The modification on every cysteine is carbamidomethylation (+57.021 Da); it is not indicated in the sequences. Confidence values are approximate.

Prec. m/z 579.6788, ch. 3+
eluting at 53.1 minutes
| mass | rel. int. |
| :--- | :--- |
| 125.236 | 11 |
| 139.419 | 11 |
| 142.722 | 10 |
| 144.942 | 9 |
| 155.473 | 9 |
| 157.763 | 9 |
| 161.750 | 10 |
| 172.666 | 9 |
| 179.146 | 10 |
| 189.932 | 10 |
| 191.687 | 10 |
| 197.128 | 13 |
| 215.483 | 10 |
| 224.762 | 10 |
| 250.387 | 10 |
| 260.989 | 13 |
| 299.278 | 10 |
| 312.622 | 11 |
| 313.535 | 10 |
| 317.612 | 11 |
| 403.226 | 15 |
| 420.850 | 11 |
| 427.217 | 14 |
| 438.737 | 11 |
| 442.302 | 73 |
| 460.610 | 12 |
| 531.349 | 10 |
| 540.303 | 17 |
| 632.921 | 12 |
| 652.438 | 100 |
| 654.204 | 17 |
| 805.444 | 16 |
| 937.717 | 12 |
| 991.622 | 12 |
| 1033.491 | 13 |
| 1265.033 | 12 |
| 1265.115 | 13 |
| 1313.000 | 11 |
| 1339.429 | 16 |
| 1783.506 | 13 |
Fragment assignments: [(442.302, "y4"), (652.438, "y6 +PL"), (540.303, "b5"), (427.217, "PTEV internal")]
Sequence: LPTEVISTIMPLPVVK, probability 60%
Precursor neutral mass: 1736.015 Da

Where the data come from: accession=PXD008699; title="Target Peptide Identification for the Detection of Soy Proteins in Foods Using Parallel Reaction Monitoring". Species of origin: Glycine max. Protease used: trypsin. Which instrument and fragmentation? Q Exactive and HCD.